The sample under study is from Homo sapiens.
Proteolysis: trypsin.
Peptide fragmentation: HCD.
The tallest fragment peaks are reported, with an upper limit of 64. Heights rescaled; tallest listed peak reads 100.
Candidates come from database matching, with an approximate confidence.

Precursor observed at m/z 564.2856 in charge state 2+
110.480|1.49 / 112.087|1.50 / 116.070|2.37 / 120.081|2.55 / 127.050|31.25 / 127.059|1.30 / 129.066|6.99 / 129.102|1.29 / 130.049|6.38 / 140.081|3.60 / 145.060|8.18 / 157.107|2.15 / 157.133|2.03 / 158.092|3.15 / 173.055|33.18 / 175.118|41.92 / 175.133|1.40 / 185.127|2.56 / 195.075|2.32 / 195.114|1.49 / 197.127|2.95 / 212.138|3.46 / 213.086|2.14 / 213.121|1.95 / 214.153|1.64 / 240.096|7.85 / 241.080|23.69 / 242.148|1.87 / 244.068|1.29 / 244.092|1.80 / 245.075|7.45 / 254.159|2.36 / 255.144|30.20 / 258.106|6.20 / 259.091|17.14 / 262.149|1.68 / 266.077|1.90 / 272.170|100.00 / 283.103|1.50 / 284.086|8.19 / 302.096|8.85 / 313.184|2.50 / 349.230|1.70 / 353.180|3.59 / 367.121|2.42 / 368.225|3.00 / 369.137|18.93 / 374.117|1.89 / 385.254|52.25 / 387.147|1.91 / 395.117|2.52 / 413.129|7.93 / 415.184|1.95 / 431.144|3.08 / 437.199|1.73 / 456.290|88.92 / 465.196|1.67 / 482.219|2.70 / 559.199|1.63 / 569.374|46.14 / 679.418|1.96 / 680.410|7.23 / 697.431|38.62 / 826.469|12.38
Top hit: GDEEQLALPR
Estimated confidence: 99%
Also possible: none
Modifications: none | Elemental formula: C47H78N14O18 | Precursor mass error: -4.6 ppm | Share of listed intensity explained: 85% | Observed mass: 1126.557 Da | Residues whose order the peaks leave open: G1-D2
Fragment annotation: y2 272.170, y4 456.290, y3 385.254, y5 569.374, y1 175.118, y6 697.431, b2 173.055, y2-NH3 255.144, EE-H2O internal 241.080, EEQ-H2O internal 369.137, EE internal 259.091, y7 826.469, b3 302.096, b3-H2O 284.086, a2 145.060, b4-H2O 413.129, EQ-H2O internal 240.096, DE internal 245.075, y6-NH3 680.410, EQ internal 258.106, y1-NH3 158.092, y3-NH3 368.225, LA internal 185.127, QLA internal 313.184, y2-H2O 254.159, y1-H2O 157.107, LA-CO internal 157.133, EEQ internal 387.147, DEE internal 374.117, QL internal 242.148, QL-CO internal 214.153, b5 559.199, immonium R-NH3 112.087